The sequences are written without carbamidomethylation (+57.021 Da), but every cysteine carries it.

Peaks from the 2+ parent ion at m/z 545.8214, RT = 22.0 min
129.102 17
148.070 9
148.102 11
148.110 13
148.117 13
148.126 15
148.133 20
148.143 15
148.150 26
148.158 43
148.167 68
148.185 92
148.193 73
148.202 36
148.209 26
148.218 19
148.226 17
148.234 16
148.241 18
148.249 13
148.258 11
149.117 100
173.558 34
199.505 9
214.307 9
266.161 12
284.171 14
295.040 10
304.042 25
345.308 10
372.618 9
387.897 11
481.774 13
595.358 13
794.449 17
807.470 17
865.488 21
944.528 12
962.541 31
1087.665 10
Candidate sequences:
  KPAAQPTLHK	high
Mods: none | Elemental formula: C49H83N15O13 | Precursor mass error: -1.1 ppm | Explained intensity: 18% | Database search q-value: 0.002 | Measured neutral mass: 1089.628 Da
Fragment ions: 129.102 -> y1-H2O, 266.161 -> y2-H2O, 284.171 -> y2, 481.774 -> y9++, 595.358 -> y5, 794.449 -> y7, 807.470 -> b8, 865.488 -> y8, 944.528 -> b9, 962.541 -> y9

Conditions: Cleaved with trypsin. Instrument used: Orbitrap Fusion.